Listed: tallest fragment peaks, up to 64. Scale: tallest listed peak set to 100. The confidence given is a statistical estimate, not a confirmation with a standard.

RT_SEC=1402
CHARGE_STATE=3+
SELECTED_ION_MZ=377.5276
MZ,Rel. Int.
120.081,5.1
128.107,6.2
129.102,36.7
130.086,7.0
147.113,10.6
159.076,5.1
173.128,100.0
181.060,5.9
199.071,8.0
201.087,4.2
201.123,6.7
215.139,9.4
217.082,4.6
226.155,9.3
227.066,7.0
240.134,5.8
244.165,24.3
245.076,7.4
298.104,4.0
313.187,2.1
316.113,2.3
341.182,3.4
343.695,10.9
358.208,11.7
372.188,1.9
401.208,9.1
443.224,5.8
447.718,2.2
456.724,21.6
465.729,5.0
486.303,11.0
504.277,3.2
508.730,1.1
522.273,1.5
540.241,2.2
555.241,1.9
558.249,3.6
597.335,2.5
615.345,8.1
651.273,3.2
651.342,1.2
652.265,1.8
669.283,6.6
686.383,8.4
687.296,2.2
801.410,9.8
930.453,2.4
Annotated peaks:
129.102,y(1)-H2O
130.086,y(1)-NH3
147.113,y(1)
173.128,a(2)
201.087,int. AE
201.123,b(2)
217.082,int. ED-CO
226.155,y(2)-H2O
227.066,int. ED-H2O
244.165,y(2)
245.076,int. ED
298.104,int. EDA-H2O
316.113,int. EDA
341.182,y(3)-NH3
343.695,y(6)^2
358.208,y(3)
372.188,int. EKN
401.208,y(7)^2
443.224,int. AEKN
456.724,y(8)-H2O^2
465.729,y(8)^2
486.303,y(4)
522.273,y(9)^2
597.335,y(5)-H2O
615.345,y(5)
686.383,y(6)
801.410,y(7)
930.453,y(8)
Putative peptide: SLEDAEKNPK
Probability correct: 99%
Could also be: none
PTMs: none
Monoisotopic mass: 1129.5615 Da
Share of listed intensity explained: 81%
Cleavages seen: 9 of 9
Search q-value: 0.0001

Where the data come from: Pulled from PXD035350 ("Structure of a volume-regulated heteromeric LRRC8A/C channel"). The study covers Homo sapiens and Mus musculus. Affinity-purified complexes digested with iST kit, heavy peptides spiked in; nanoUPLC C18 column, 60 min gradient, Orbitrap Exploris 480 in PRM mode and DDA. Digestion protease: trypsin. The instrument in this experiment was Orbitrap Exploris 480.